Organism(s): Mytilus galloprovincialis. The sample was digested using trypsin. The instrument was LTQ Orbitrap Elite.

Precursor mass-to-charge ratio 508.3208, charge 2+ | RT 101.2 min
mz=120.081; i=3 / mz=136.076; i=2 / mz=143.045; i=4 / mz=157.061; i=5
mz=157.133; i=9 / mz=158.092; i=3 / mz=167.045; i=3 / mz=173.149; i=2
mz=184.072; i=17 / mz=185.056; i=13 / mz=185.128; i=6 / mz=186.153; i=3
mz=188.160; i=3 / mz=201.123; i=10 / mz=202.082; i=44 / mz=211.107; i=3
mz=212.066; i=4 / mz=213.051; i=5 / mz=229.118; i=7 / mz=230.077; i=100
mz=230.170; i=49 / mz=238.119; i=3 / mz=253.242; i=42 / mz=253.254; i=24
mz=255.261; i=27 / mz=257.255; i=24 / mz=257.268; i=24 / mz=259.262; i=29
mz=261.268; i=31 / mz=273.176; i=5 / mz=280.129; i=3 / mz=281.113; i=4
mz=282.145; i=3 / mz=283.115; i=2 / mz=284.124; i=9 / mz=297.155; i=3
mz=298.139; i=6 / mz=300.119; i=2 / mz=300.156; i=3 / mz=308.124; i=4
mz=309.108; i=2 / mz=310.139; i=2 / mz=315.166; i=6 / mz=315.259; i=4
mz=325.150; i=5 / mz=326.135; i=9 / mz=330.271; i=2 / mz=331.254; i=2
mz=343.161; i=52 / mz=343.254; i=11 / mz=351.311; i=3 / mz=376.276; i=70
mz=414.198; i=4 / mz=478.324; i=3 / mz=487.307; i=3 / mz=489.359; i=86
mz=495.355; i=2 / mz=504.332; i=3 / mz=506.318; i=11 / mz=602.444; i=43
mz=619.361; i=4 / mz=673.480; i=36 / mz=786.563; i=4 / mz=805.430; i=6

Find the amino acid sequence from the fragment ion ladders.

Precursor m/z = 508.3208, charge = 2+, neutral mass = 1014.627 Da.

y series, read from the C-terminus, starting from water plus a proton (19.018):
y1 376.276: +357.258 = K(+229.16)
y2 489.359: +113.083 = L/I
y3 602.444: +113.085 = L/I
y4 673.480: +71.036 = A
y5 786.563: +113.083 = L/I
Beyond the last y ion, up to the whole peptide (MH+): 229.07 = maybe D + N; order not shown

b series, read from the N-terminus, beginning at a proton (1.007):
b2 230.077: +229.070 = maybe D + N; order not shown
b3 343.161: +113.084 = L/I
b4 414.198: +71.037 = A
Step from the final b ion to the whole peptide (MH+ - H2O): 583.43 = a gap that this step does not resolve

The steps fix (229.070 Da)LALLK[+229.1629], where a mass stands for residues that they leave open. L = Leu or Ile.

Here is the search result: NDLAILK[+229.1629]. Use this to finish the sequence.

229.070 Da is ND, whose residues add up to 229.070.
The whole peptide comes to 1014.628 Da, against 1014.627 measured.

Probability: 0.95
What each peak is:
376.276 → y1+
489.359 → y2+
602.444 → y3+
673.480 → y4+
786.563 → y5+
230.077 → b2+
343.161 → b3+
414.198 → b4+
212.066 → b2-H2O+
213.051 → b2-NH3+
325.150 → b3-H2O+
326.135 → b3-NH3+
202.082 → a2+
315.166 → a3+
157.133 → int. LA-CO
185.128 → int. LA
201.123 → int. DL-CO
229.118 → int. DL
300.156 → int. DLA
230.170 → whole tag